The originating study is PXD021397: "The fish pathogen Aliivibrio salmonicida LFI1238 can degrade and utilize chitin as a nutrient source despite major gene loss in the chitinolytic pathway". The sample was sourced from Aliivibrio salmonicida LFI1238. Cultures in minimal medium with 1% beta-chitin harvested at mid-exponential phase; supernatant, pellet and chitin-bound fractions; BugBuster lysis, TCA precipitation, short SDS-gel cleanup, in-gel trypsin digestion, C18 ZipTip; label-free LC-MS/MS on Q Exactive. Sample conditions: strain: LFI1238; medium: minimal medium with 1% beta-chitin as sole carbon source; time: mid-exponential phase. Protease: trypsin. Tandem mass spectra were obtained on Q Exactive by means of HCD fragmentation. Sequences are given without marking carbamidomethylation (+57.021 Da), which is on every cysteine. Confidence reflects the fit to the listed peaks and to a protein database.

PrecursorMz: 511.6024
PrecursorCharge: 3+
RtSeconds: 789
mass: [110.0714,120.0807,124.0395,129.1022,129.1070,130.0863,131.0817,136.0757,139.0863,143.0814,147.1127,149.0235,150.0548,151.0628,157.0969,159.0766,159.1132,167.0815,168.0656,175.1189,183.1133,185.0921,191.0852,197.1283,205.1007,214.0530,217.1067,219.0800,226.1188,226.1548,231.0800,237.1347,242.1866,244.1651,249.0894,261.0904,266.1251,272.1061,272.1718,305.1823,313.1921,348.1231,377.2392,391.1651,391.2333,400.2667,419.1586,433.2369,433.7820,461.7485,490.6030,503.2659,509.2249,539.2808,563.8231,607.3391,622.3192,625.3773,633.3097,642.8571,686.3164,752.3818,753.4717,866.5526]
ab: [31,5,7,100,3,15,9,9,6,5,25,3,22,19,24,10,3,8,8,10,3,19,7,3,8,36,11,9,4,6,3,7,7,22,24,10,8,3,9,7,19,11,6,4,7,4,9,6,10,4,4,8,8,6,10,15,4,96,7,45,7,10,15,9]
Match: TM(+15.99)ASMELKPQKPR (confidence 0.99)
Mods: oxidation on M2; Intensity explained: 37%; Bonds covered: 9 of 12; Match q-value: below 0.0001; Source protein: Chemotaxis protein (VSAL_I0386, B6ELK9); Position in protein: 19-31; Taxon: Aliivibrio salmonicida; Precursor neutral mass: 1531.785 Da; Residues whose order the peaks leave open: T1-M2, M5-E6, P9-Q10
Peak assignments: 175.12 is y1, 185.09 is b2-64, 231.08 is b2-18, 249.09 is b2, 272.17 is y2, 313.19 is y5^2+, 348.12 is internal SME, 377.24 is y6^2+, 400.27 is y3, 419.16 is internal ASME, 433.78 is y7^2+, 563.82 is y9^2+, 607.34 is y10^2+, 625.38 is y5, 642.86 is y11^2+, 753.47 is y6, 866.55 is y7
Likely also present: AGHVHTQIM(+15.99)AYSAK (3+, m/z 510.59): 147.11 is y1, 266.13 is b3, 305.18 is y3, 539.28 is y5, 686.32 is y6